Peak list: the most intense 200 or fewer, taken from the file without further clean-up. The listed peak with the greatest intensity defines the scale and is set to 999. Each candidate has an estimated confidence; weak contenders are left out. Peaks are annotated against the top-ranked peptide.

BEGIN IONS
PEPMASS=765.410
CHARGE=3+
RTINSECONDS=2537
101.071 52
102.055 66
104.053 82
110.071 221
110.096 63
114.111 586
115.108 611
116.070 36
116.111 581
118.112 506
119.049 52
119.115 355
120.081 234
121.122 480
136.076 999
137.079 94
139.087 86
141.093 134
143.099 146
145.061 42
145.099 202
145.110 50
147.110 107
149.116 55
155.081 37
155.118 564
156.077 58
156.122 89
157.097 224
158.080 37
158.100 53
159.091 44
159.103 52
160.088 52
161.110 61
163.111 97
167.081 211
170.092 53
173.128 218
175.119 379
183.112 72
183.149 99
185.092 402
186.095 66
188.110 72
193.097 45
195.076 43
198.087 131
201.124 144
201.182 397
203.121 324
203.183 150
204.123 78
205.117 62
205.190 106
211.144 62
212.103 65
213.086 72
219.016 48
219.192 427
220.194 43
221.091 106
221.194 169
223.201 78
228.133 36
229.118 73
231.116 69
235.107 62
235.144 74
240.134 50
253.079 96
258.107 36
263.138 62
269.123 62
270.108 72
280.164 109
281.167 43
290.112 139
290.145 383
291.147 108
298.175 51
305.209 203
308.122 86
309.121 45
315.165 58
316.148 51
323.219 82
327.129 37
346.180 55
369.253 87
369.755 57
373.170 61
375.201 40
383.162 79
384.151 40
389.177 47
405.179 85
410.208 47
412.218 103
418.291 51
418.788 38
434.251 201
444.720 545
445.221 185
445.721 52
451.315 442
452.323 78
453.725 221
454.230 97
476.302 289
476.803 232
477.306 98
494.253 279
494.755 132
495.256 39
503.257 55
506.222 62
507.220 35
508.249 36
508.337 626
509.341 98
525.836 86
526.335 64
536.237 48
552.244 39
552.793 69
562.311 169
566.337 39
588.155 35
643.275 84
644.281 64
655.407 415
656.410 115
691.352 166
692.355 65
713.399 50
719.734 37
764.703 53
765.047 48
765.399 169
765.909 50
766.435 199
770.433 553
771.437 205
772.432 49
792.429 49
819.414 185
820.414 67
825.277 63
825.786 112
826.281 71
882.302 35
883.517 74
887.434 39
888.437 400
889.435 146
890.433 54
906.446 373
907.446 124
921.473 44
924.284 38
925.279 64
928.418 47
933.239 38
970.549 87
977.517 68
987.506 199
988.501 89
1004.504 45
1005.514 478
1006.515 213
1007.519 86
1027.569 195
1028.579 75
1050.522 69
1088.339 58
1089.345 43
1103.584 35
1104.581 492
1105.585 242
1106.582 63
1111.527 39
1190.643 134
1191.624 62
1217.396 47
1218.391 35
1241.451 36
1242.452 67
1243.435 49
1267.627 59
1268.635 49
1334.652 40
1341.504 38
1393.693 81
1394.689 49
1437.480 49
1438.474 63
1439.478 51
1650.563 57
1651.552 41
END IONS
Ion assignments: 101.071 immonium Q, 102.055 immonium E, 114.111 reporter ion, 115.108 reporter ion, 116.111 reporter ion, 118.112 reporter ion, 119.115 reporter ion, 121.122 reporter ion, 136.076 immonium Y, 137.079 immonium Y M+1, 290.112 YGS-H2O internal, 305.209 intact tag, 308.122 YGS internal, 315.165 QSV internal, 316.148 SID internal, 373.170 GSID internal, 434.251 b1, 451.315 y1, 508.337 y2, 509.341 y2 M+1, 562.311 b2, 655.407 y3, 656.410 y3 M+1, 691.352 b3, 692.355 b3 M+1, 770.433 y4, 771.437 y4 M+1, 819.414 b4, 820.414 b4 M+1, 883.517 y5, 888.437 b5-H2O, 889.435 b5-H2O M+1, 890.433 b5-H2O M+2, 906.446 b5, 907.446 b5 M+1, 970.549 y6, 977.517 a6, 987.506 b6-H2O, 988.501 b6-H2O M+1, 1005.514 b6, 1006.515 b6 M+1, 1007.519 b6 M+2, 1027.569 y7, 1028.579 y7 M+1, 1104.581 b7, 1105.585 b7 M+1, 1106.582 b7 M+2, 1190.643 y8, 1393.693 b10-H2O, 1394.689 b10-H2O M+1
Hits:
1. (itraq8)-EQEQSVVYGSIDFGK(itraq8)	very strong, 99%
Chemical formula: C88[13C]14H160N24[15N]2O33
Matched intensity: 45%
Protein: Clu domain-containing protein (C7M84_025309, A0A3R7MN88)
Protein positions: 500-514
Neutral mass: 2293.208 Da

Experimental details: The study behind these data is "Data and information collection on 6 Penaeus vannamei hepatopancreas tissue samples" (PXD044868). Sample from Penaeus vannamei. Recorded for this sample: material: hepatopancreas; treatment: white spot syndrome virus infection; time: 12 h post infection. Proteolytic enzyme: trypsin. Instrument: Q Exactive HF.